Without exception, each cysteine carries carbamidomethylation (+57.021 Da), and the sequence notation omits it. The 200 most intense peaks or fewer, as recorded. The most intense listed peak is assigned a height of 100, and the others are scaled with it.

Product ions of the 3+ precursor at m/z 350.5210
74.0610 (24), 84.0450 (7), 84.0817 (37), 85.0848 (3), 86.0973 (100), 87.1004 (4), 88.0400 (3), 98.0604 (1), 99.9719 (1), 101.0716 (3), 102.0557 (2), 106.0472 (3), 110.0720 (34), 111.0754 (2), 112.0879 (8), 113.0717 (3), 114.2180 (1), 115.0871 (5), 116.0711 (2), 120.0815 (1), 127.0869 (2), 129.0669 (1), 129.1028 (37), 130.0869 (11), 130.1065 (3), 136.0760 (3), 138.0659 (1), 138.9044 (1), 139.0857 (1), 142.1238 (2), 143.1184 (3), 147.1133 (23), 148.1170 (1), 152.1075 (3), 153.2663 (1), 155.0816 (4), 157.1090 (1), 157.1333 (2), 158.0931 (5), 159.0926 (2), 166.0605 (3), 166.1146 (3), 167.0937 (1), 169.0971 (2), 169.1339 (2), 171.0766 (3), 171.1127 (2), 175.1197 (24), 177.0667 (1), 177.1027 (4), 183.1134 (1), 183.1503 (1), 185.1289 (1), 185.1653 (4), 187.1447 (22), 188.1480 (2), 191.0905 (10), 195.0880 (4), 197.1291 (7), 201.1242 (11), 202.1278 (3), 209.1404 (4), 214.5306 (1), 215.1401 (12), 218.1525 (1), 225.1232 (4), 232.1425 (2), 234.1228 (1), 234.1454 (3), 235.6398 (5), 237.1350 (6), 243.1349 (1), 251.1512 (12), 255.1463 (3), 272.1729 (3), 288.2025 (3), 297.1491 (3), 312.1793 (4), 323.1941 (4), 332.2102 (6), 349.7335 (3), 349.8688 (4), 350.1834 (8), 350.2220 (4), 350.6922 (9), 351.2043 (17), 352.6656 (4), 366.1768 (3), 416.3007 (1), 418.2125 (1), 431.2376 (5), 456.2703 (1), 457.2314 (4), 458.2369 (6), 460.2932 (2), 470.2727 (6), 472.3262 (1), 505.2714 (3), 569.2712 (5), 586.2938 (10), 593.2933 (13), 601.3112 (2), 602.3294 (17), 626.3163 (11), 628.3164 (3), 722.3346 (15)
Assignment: LTLEGSHHR
Probability: 99%
Modified residues: none
Elemental formula: C44H72N16O14
Error: -0.2 ppm
Matched intensity: 42%
Cleavages seen: 6 of 8
Taxon: Streptomyces rimosus
Measured neutral mass: 1048.541 Da
Order taken from the database: L1-T2, G5-S6
Fragment matches: {"175.1197": "y1", "312.1793": "y2", "225.1232": "y3++", "593.2933": "y5", "297.1491": "y5++", "722.3346": "y6", "418.2125": "y7++", "215.1401": "b2", "157.1090": "y1-H2O", "158.0931": "y1-NH3", "352.6656": "y6-H2O++", "197.1291": "b2-H2O", "187.1447": "a2", "74.0610": "immonium T", "84.0450": "immonium E-H2O", "86.0973": "immonium L/I", "102.0557": "immonium E", "110.0720": "immonium H", "112.0879": "immonium R-NH3", "87.1004": "immonium L/I 13C", "111.0754": "immonium H 13C", "188.1480": "a2 13C"}

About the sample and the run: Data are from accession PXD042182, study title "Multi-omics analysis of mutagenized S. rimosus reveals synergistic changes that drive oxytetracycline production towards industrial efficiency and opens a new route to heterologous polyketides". Organism: Streptomyces rimosus subsp. rimosus. Sample conditions: material: cells. Proteolysis was carried out with trypsin. These spectra were measured on Q Exactive HF. Fragment m/z values are singly charged equivalents where a charge could be assigned, and as recorded otherwise.